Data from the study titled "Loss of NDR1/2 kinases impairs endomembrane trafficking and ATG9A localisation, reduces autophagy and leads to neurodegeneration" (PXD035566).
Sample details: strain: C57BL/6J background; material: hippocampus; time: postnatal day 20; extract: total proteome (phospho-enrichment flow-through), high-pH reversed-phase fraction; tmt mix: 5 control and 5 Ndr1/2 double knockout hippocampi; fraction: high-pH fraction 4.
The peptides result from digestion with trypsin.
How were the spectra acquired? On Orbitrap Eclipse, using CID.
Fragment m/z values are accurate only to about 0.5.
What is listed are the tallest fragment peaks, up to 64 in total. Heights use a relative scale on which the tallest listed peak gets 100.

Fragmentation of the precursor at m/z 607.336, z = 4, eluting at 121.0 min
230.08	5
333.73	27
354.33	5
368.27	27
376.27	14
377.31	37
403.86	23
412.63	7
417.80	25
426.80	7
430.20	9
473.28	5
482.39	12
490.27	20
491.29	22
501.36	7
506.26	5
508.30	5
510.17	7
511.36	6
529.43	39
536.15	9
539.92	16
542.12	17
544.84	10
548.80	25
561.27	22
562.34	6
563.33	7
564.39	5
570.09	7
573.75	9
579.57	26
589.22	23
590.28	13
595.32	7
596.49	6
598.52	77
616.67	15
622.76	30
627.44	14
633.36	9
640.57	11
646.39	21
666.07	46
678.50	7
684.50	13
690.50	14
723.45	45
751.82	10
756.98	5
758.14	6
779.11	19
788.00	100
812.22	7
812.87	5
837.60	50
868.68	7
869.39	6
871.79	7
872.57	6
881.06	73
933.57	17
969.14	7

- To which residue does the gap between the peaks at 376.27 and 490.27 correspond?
  A difference of 114.00 is observed; it matches asparagine (N), residue mass 114.04.

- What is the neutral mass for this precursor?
  2425.315 Da, which is the difference m/z − 1.00728 multiplied by 4.

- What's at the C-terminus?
  Lysine (K)

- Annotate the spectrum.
  376.27 = y1 | 490.27 = y2 | 561.27 = y3 | 690.50 = y4 | 544.84 = y7^2 | 666.07 = y9^2 | 723.45 = y10^2 | 788.00 = y11^2 | 837.60 = y12^2 | 881.06 = y13^2 | 633.36 = y14^3 | 430.20 = b2 | 529.43 = b3 | 333.73 = b4^2 | 377.31 = b5^2 | 426.80 = b6^2 | 491.29 = b7^2 | 548.80 = b8^2 | 542.12 = b12^3 | 933.57 = b14^2 | 622.76 = b14^3 | 969.14 = b15^2 | 684.50 = b16^3 | 473.28 = y2-NH3 | 539.92 = b8-H2O^2 | 501.36 = a3 | 562.34 = y3+i

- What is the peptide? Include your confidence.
  1. [TMT6plex]-LSVHSVEDLERELEANK[TMT6plex] [99%]